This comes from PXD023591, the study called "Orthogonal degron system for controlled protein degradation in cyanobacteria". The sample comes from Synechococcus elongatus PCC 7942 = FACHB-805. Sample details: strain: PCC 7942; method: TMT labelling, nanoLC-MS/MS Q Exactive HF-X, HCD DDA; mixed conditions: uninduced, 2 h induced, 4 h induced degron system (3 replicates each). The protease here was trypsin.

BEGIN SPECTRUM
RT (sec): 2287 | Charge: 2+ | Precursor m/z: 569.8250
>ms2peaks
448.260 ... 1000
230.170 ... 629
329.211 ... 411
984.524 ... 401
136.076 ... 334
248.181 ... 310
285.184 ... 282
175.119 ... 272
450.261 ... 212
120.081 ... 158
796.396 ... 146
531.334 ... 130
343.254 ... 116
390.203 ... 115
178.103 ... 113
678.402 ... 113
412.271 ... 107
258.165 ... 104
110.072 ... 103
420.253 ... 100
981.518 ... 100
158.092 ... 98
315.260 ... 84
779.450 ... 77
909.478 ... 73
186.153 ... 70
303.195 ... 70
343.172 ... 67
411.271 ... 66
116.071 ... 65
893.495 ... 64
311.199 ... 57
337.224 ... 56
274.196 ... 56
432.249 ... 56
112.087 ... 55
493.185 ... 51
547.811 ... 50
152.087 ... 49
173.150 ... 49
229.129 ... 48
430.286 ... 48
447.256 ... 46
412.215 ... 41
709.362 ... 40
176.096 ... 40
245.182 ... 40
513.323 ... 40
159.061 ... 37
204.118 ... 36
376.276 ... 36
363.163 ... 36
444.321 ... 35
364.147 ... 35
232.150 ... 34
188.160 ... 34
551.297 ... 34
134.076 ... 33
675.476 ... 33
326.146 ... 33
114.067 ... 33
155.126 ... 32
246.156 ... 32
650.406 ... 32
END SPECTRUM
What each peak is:
* 175.12 = y1+ +R
* 246.16 = y2+ +A
* 709.36 = y6+
* 796.40 = y7+ +S
* 343.25 = b1+ +(+229.16)-L
* 430.29 = b2+ +S
* 531.33 = b3+ +T
* 678.40 = b4+ +F
* 779.45 = b5+ +T
* 893.50 = b6+ +N
* 158.09 = y1-NH3+
* 229.13 = y2-NH3+
* 343.17 = y3-NH3+
* 412.27 = b2-H2O+
* 513.32 = b3-H2O+
* 315.26 = a1+
* 650.41 = a4+
* 363.16 = internal-FTN
* 112.09 = immonium R-NH3
* 120.08 = immonium F
* 230.17 = cleaved tag
Candidate: (+229.16)-LSTFTNAR
Assignment confidence: 99%
Not ruled out: n/a
Mods: a TMT 6/10/11-plex tag on the N-terminus; Error: +0.8 ppm; Share of listed intensity explained: 32%; Cleavages seen: 7 of 7; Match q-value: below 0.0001; Neutral mass: 1137.635 Da